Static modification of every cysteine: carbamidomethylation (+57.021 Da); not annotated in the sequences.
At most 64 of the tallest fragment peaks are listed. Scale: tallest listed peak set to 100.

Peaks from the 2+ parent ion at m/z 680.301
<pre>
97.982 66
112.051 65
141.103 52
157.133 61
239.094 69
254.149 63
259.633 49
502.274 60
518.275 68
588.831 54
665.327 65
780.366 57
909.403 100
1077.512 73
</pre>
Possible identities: {"ALS(+79.97)VEDYGAAQR": 0.99}
Modified residues: phosphorylation on S3
Molecular formula: C54H87N16O23P
Matched intensity: 53%
Bonds covered: 4 of 11
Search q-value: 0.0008
Source protein: Potassium channel domain-containing protein (twk-34, G5EGD4)
Precursor neutral mass: 1358.587 Da
Stretches of unproven order: A1-V4, G8-R12
Explained peaks: {"a2+": 157.13, "b3-H3PO4+": 254.15, "y5+": 502.27, "y6+": 665.33, "y7+": 780.37, "y8+": 909.40, "y10-H3PO4+": 1077.51}

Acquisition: Organism: Caenorhabditis elegans. Experimental condition: material: whole animals, neuronal proteins labelled by TurboID; genotype: pkc-1(nj3) loss of function; pan-neuronal TurboID; time: young adult; extract: streptavidin-enriched proteins, phosphopeptides. Digest: trypsin. These are HCD spectra acquired on Q Exactive HF.